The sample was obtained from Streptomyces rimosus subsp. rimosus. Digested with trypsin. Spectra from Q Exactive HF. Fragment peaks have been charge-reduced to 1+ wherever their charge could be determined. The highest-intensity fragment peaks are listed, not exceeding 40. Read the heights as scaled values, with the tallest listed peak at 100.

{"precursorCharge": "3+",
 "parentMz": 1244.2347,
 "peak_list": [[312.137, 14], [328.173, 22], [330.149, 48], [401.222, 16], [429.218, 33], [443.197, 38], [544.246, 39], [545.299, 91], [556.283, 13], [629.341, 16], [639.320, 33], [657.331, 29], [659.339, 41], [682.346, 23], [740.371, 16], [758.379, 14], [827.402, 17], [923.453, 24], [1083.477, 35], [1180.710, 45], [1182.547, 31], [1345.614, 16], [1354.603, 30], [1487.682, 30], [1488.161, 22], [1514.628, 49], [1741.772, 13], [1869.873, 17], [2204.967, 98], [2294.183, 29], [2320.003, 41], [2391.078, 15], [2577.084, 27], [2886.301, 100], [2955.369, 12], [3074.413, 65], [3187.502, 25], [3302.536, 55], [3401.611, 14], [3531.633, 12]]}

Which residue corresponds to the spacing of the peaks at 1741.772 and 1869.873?
The distance between the peaks is 128.101, which fits the residue mass of lysine (K), 128.095.

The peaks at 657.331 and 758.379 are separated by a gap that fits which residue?
With a residue mass of 101.048, threonine (T) matches the gap of 101.048.

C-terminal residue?
Residue: lysine (K).

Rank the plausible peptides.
{"TPMVDLTSPVLGEAN[Deamidated]GYDKNIC[Carbamidomethyl]GDVC[Carbamidomethyl]TYNPTEAK": 0.95}

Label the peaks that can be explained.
{"545.30": "y5", "659.34": "y6", "923.45": "y8", "1083.48": "y9", "1182.55": "y10", "1354.60": "y12", "1514.63": "y13", "1741.77": "y15", "1869.87": "y16", "2204.97": "y19", "2320.00": "y20", "2391.08": "y21", "2577.08": "y23", "1345.61": "y24^2", "2886.30": "y26", "3074.41": "y28", "3187.50": "y29", "3302.54": "y30", "3401.61": "y31", "330.15": "b3", "429.22": "b4", "544.25": "b5", "657.33": "b6", "758.38": "b7", "2955.37": "y27-18", "312.14": "b3-18", "639.32": "b6-18", "740.37": "b7-18", "827.40": "b8-18", "401.22": "a4", "629.34": "a6", "328.17": "int(PMV)", "443.20": "int(PMVD)", "556.28": "int(PMVDL)"}

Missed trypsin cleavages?
The chain stayed uncut after K19, which makes 1.

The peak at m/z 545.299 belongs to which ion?
Peak m/z 545.299 -> y5: the last 5 residues (PTEAK), charge 1+.